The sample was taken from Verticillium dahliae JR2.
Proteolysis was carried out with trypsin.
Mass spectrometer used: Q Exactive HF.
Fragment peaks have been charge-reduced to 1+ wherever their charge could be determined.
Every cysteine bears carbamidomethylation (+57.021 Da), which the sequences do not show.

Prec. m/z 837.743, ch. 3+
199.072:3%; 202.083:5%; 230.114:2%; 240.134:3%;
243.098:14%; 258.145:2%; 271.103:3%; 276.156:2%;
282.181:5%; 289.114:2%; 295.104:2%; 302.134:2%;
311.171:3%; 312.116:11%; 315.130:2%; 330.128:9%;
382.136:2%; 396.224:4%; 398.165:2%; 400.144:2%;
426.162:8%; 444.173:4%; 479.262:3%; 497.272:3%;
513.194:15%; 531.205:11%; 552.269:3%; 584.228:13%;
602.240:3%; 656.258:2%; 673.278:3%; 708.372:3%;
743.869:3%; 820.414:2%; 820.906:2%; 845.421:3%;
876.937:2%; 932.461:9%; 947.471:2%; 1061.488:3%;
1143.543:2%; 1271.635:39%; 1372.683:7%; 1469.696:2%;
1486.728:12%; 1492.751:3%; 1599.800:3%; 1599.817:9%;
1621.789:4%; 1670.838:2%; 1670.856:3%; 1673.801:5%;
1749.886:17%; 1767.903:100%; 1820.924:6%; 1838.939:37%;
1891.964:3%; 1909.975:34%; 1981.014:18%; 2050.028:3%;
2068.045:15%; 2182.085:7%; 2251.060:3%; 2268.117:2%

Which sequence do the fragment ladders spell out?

With m/z 837.743 and charge 3+, the precursor has a neutral mass of 2510.207 Da.

The y series goes from the C-terminus, and its starting value is water plus a proton (19.018):
y2 276.156: +257.138 = a gap, perhaps E + K, or R + T
y4 552.269: +276.113 = a gap, perhaps E + F
y5 708.372: +156.103 = R
y6 845.421: +137.049 = H
y7 932.461: +87.040 = S
y 1271.635: +339.174 = an unassigned stretch
y 1372.683: +101.048 = T
y 1486.728: +114.045 = N
y 1599.817: +113.089 = L/I
y 1670.856: +71.039 = A
y 1767.903: +97.047 = P
y 1838.939: +71.036 = A
y 1909.975: +71.036 = A
y 1981.014: +71.039 = A
y 2068.045: +87.031 = S
y 2182.085: +114.040 = N
How far from the last y ion to MH+? 329.13 = an unassigned stretch

The b series goes from the N-terminus, and its starting value is a proton (1.007):
b2 243.098: +242.091 = a gap, perhaps N + Q
b3 330.128: +87.030 = S
b4 444.173: +114.045 = N
b5 531.205: +87.032 = S
b6 602.240: +71.035 = A
b7 673.278: +71.038 = A

Putting the steps together: (242.091 Da)SNSAAAPALNT(339.174 Da)SHR(276.113 Da)(257.138 Da). This is not a full sequence. L = Leu or Ile.

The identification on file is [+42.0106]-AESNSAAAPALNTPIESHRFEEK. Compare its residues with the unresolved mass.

242.091 Da is [+42.0106]-AE, whose residues add up to 242.090.
339.174 Da is PIE, whose residues add up to 339.179.
276.113 Da is FE, whose residues add up to 276.111.
257.138 Da is EK, whose residues add up to 257.138.
Its calculated mass is 2510.204 Da, and the precursor gives 2510.207.

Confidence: 0.99
Marked peaks: 202.083 internal SN, 230.114 internal SAA, 240.134 internal AAP, 243.098 b_2, 258.145 y_2-H2O, 271.103 internal SNS-H2O, 276.156 y_2, 282.181 internal PAL, 289.114 internal SNS, 302.134 a_3, 311.171 internal AAAP, 312.116 b_3-H2O, 330.128 b_3, 396.224 internal PALN, 426.162 b_4-H2O, 444.173 b_4, 497.272 internal PALNT, 513.194 b_5-H2O, 531.205 b_5, 552.269 y_4, 584.228 b_6-H2O, 602.240 b_6, 656.258 b_7-NH3, 673.278 b_7, 708.372 y_5, 743.869 y_12++, 845.421 y_6, 932.461 y_7, 1271.635 y_10, 1372.683 y_11, 1469.696 y_12-NH3, 1486.728 y_12, 1599.817 y_13, 1670.856 y_14, 1749.886 y_15-H2O, 1767.903 y_15, 1820.924 y_16-H2O, 1838.939 y_16, 1891.964 y_17-H2O, 1909.975 y_17, 1981.014 y_18, 2050.028 y_19-H2O, 2068.045 y_19, 2182.085 y_20